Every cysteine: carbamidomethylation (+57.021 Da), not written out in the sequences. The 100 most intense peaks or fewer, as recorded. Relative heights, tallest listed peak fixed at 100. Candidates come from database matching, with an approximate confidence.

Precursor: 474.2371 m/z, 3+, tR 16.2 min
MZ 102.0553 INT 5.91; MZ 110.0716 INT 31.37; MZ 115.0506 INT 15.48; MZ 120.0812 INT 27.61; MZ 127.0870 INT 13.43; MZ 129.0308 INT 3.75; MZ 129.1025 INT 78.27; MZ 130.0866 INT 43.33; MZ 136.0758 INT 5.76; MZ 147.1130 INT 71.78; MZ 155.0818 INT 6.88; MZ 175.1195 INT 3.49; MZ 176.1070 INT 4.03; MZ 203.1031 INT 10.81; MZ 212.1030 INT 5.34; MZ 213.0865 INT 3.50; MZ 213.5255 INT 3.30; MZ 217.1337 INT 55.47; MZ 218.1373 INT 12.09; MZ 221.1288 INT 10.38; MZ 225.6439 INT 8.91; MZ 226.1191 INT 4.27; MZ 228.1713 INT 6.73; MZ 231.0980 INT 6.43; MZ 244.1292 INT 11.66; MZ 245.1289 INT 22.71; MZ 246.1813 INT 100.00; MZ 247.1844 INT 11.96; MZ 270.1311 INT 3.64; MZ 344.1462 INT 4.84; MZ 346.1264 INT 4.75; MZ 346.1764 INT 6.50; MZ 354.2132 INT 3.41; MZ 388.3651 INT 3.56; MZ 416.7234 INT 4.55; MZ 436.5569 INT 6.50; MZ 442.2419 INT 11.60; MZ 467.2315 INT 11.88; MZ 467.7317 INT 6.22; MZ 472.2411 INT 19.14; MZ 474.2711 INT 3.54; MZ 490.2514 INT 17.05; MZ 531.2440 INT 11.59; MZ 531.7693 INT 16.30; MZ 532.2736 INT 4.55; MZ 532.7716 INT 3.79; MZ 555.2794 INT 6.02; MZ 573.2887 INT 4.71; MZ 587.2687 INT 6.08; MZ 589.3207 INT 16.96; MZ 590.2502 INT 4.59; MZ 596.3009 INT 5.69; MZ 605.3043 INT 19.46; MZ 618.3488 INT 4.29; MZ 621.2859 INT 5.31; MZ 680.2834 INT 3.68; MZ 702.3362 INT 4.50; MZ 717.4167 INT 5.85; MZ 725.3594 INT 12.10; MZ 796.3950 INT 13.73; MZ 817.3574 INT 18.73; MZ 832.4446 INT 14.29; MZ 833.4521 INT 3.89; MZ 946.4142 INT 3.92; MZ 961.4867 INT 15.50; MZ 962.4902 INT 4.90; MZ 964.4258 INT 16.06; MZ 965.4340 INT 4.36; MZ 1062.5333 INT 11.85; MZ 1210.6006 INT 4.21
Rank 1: GGPFTEDKVEDVK (confident)
Monoisotopic mass: 1419.6882 Da | Intensity explained: 74% | Bonds covered: 10 of 12 | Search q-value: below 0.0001 | Protein: Solute carrier family 15 member 4 (Slc15a4, Q91W98) | Protein positions: 305-317 | Organism: Mus musculus | Observed mass: 1419.689 Da | Residues whose order the peaks leave open: E10-D11
Fragment annotation:
102.0553 Imm-E
115.0506 b2
120.0812 Imm-F
127.0870 int(GP-CO)
129.1025 y1-H2O
130.0866 y1-NH3
147.1130 y1
155.0818 int(GP)
203.1031 int(TE-CO)
212.1030 b3
213.0865 int(TE-H2O)
217.1337 int(PF-CO)
218.1373 int(PF-CO) M+1
228.1713 y2-H2O
231.0980 int(TE)
244.1292 int(DK)
245.1289 int(PF)
246.1813 y2
247.1844 y2 M+1
344.1462 int(VED)
346.1264 int(TED)
346.1764 int(PFT)
416.7234 y7++
472.2411 y4-H2O
490.2514 y4
531.7693 y9++
532.2736 y9++ M+1
532.7716 y9++ M+2
589.3207 y5
590.2502 int(PFTED)
596.3009 y10-H2O++
605.3043 y10++
717.4167 y6
832.4446 y7
833.4521 y7 M+1
961.4867 y8
962.4902 y8 M+1
1062.5333 y9

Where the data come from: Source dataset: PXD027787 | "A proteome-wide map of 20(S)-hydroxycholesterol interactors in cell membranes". The specimen is from Mus musculus. A biotinylated, photoreactive chemoproteomics probe mimicking the osteogenic oxysterol 20(S)-hydroxycholesterol was used to map its protein interactors in membranes of living mouse fibroblasts. Probe pulldowns with competition by 20(S)-hydroxycholesterol and related sterols were quantified by TMT multiplexing or label-free analysis. The sample: strain: NIH3T3; material: cell lysate; extract: biotinylated 20(S)-hydroxycholesterol probe pulldown. Protease for the digest: trypsin. Tandem mass spectra were obtained by HCD.